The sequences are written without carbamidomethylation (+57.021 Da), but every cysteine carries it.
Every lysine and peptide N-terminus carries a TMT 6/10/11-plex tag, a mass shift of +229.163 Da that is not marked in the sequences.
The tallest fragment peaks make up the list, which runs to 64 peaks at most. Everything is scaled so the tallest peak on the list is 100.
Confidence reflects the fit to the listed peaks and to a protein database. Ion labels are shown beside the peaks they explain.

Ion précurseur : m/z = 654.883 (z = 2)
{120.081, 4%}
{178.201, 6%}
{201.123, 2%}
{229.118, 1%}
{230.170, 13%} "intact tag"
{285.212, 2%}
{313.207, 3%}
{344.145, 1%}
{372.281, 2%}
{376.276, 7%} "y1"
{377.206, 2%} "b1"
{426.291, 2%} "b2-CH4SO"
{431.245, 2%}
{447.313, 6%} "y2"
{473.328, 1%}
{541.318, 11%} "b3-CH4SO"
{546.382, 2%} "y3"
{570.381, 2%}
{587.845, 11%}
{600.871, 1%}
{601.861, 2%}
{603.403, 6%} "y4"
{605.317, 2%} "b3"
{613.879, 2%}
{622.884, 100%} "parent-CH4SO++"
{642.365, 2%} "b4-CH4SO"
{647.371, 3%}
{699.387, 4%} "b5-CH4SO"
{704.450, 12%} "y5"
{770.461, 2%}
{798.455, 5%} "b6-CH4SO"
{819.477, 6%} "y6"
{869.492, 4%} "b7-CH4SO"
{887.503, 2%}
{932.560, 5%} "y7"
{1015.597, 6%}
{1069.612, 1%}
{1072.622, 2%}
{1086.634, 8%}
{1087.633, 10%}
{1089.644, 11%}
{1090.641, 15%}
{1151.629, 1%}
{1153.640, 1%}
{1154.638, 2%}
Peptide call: M[Oxidation]LDTGVAK
ID confidence: 99%
Mods: oxidation on M1
Theoretical neutral mass: 1307.7525 Da
Bond coverage: 7 of 7
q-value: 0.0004
Protein: Transport and Golgi organization protein 1 homolog (Mia3, Q8BI84)
Species: Mus musculus
Measured neutral mass: 1307.751 Da
Residues the ladder does not order: none

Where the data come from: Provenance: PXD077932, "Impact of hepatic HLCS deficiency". Species: Mus musculus. Conditions of this sample: run type: fraction series; material: liver; genotype: Hlcs floxed; time: 24 h fasted; tmt mix: eGFP-injected control and iCre-injected Hlcs liver knockout; fraction: 3. Proteins were digested with trypsin. Fragment spectra were generated by HCD and measured on Orbitrap Fusion Lumos.